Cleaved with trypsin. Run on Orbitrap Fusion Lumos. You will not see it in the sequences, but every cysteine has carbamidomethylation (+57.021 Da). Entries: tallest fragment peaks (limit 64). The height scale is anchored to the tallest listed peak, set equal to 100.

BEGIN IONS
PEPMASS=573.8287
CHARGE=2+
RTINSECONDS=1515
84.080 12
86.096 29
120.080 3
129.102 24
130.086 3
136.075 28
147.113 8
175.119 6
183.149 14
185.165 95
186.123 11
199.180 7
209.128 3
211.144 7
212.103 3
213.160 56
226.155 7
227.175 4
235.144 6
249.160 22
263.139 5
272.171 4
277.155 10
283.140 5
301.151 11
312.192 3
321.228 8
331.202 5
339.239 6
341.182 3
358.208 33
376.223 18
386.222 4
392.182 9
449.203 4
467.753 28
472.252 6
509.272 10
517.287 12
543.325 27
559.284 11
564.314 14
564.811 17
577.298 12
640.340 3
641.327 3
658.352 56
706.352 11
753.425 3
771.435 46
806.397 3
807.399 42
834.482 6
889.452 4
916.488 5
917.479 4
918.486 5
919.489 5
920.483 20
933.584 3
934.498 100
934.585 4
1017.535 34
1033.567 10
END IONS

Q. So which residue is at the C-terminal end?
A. K, lysine.

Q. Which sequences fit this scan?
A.
1. IVYLDGKPNK | 99%

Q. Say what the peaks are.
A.
- 84.08: imm(K-NH3)
- 86.10: imm(L/I)
- 129.10: y1-H2O
- 130.09: y1-NH3
- 136.08: imm(Y)
- 147.11: y1
- 185.17: a2
- 186.12: internal-GK
- 212.10: internal-PN
- 213.16: b2
- 235.14: internal-VY-CO
- 249.16: internal-YL-CO
- 263.14: internal-VY
- 277.16: internal-YL
- 301.15: internal-DGK
- 341.18: y3-NH3
- 358.21: y3
- 376.22: b3
- 386.22: y7^2+
- 392.18: internal-YLD
- 449.20: internal-YLDG
- 467.75: y8^2+
- 517.29: y9^2+
- 543.33: y5
- 640.34: y6-H2O
- 641.33: y6-NH3
- 658.35: y6
- 753.43: y7-H2O
- 771.44: y7
- 916.49: y8-H2O
- 917.48: y8-NH3
- 918.49: y8-NH3 isotope
- 919.49: y8-NH3 2nd isotope
- 934.50: y8
- 1033.57: y9
Another precursor seems to contribute: KPISFTPAER, charge 2, m/z 573.32; its peaks: y1 175.12, b2 226.16, b3 339.24, y4 472.25, y7 807.40, y8 920.48, y9 1017.54